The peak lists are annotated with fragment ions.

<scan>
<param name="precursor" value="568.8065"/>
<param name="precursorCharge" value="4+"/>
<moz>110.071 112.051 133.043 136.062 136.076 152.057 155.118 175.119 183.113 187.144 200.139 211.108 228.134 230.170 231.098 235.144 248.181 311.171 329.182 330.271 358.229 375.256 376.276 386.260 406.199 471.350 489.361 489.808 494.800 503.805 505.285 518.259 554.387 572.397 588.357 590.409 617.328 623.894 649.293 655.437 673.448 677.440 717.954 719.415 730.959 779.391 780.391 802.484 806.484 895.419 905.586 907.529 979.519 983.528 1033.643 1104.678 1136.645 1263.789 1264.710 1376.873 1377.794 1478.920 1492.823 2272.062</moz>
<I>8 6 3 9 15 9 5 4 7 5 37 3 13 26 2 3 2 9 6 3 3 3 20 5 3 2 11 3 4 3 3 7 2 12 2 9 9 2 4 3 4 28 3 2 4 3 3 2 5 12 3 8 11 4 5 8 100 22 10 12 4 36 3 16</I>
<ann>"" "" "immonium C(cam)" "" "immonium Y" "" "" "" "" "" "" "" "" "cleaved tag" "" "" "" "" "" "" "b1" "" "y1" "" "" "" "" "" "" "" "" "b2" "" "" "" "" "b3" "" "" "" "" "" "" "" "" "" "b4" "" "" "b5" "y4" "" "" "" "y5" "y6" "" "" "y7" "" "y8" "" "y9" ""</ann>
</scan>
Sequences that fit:
- [TMT6plex]-QC[Carbamidomethyl]VYDLC[Carbamidomethyl]AQK[TMT6plex]GDK[TMT6plex] [0.99]
Chemical formula: C89[13C]12H165N22[15N]3O29S2
Calculated monoisotopic mass: 2271.1960 Da
Error: +0.4 ppm
Share of listed intensity explained: 22%
Bonds covered: 10 of 12
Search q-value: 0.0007
Precursor neutral mass: 2271.197 Da

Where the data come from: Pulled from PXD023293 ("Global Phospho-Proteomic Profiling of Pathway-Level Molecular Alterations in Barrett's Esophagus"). The sample was prepared from Homo sapiens. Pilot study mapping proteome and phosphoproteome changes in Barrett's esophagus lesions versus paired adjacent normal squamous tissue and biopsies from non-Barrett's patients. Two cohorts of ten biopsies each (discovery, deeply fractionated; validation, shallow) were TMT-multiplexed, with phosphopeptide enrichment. Sample details: material: esophageal biopsy; multiplexed: Barrett's esophagus, paired adjacent normal and non-Barrett's control biopsies. Proteolysis: trypsin. Spectra were acquired on Q Exactive HF-X. The peak lists were processed by MaxQuant, which moves fragments of known charge to their 1+ m/z.